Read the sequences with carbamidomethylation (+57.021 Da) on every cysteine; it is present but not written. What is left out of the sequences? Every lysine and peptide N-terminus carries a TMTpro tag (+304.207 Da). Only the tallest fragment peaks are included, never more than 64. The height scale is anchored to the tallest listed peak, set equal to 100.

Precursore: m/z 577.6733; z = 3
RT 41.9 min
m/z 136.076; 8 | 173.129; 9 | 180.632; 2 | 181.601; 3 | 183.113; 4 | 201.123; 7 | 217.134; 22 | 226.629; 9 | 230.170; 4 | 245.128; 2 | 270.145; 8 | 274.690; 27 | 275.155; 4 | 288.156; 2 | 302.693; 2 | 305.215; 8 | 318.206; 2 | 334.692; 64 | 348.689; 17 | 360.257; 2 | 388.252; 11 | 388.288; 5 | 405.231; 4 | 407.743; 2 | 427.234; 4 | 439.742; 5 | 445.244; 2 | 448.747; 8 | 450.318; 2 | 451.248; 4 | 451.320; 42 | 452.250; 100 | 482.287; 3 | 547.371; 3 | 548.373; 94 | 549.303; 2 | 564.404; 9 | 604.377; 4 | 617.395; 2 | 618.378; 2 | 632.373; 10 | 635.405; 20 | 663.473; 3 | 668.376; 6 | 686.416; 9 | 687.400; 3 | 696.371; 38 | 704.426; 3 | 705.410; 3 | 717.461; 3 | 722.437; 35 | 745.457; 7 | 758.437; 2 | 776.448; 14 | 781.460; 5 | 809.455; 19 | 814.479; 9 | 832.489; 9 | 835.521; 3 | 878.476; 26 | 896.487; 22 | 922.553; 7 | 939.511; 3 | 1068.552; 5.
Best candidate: M(ox)PFLSISSPK 99%
Modifications: oxidation on M1
Formula: C67[13C]14H133N13[15N]4O21S
Mass error: +2.7 ppm
Bond coverage: 9 of 9
From protein: AHNAK nucleoprotein (Ahnak, E9Q616)
Protein positions: 3133-3142
Neutral mass: 1729.998 Da
Ions assigned: {"451.320": "y1", "548.373": "y2", "274.690": "y2²⁺", "635.405": "y3", "318.206": "y3²⁺", "722.437": "y4", "835.521": "y5", "922.553": "y6", "452.250": "b1", "549.303": "b2", "696.371": "b3", "809.455": "b4", "896.487": "b5", "617.395": "y3-H2O", "618.378": "y3-NH3", "704.426": "y4-H2O", "705.410": "y4-NH3", "632.373": "b3-CH4SO", "745.457": "b4-CH4SO", "832.489": "b5-CH4SO", "878.476": "b5-H2O", "668.376": "a3", "781.460": "a4", "173.129": "internal LS-CO", "183.113": "internal LS-H2O", "201.123": "internal LS", "217.134": "internal PF-CO", "245.128": "internal PF", "270.145": "internal SIS-H2O", "288.156": "internal SIS", "445.244": "internal PFLS", "305.215": "cleaved tag"}

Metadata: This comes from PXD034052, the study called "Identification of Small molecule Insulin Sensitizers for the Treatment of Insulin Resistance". This one is from Mus musculus. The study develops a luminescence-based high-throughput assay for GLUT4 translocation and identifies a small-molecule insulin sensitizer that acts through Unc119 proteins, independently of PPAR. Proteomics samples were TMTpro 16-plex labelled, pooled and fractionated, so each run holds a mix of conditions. Proteins were cut into peptides with trypsin. MS/MS on Orbitrap Eclipse, fragmentation by HCD.